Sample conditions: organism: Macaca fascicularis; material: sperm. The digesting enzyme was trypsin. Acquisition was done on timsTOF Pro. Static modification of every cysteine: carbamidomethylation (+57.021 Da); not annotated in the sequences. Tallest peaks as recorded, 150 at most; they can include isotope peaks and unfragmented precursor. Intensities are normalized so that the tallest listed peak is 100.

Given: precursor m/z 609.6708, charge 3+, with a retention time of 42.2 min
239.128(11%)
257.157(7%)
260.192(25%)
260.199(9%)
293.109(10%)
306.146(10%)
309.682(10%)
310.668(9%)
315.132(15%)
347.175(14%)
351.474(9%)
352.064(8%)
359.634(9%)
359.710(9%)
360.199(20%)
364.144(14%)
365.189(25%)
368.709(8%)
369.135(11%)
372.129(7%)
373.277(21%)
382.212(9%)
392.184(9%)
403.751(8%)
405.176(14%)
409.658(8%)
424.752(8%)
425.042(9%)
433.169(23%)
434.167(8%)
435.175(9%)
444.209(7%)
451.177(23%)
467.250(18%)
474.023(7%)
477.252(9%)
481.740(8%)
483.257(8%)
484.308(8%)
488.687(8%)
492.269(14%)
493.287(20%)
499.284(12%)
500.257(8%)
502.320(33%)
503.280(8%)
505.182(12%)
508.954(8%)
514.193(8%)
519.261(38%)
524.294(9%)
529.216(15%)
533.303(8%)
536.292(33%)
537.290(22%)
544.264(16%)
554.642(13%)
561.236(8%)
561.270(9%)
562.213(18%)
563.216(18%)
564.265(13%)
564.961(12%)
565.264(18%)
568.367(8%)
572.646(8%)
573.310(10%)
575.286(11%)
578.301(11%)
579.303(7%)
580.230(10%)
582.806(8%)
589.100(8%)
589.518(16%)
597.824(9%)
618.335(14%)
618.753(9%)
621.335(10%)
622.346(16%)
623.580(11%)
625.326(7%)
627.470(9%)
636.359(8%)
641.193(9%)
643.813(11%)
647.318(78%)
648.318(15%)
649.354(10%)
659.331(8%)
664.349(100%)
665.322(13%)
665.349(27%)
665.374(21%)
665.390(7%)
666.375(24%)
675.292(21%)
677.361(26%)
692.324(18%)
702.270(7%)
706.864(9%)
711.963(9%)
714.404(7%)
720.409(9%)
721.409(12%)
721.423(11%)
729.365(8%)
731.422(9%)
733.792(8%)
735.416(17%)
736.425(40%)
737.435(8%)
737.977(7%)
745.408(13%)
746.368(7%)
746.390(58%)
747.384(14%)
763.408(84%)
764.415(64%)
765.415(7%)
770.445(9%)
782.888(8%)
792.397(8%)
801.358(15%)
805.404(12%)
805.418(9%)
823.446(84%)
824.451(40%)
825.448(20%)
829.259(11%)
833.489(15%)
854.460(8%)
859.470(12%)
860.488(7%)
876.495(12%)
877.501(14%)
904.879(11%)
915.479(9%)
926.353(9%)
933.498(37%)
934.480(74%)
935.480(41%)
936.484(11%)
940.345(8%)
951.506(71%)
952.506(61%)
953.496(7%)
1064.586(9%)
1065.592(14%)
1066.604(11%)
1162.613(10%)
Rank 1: NIHK[Carbamyl]QVIQSAYEIIK, probability 90%
Chemical formula: C82H135N23O24
Explained intensity: 53%
Neutral mass: 1825.991 Da
Annotation:
b5: 664.349
b6: 763.408
y7: 823.446
b5-17: 647.318
y8-17: 934.480
y8: 951.506
b6 iso1: 764.415
y8 iso1: 952.506
b6-17: 746.390
y8-17 iso1: 935.480
y7 iso1: 824.451
y6: 736.425
b4-17: 519.261
y8-18: 933.498
b4: 536.292
y4: 502.320
b5 iso1: 665.349
b3: 365.189
internal SAYE: 451.177
y5: 665.374
y3: 373.277
y6-17(2+): 360.199
y7 iso2: 825.448
y8-18(2+): 467.250
a6: 735.416
b5-17 iso1: 648.318
b3-18: 347.175
b6-18: 745.408
b7: 876.495
b7-17: 859.470
y8-17 iso2: 936.484
b10: 1162.613
b10-17(2+): 573.310
internal YE: 293.109
y6-18(2+): 359.710
b6(2+): 382.212
y9-17(2+): 524.294
y9: 1064.586
y2: 260.199
y4-18: 484.308
y6 iso1: 737.435
y6(2+): 368.709
b6 iso2: 765.415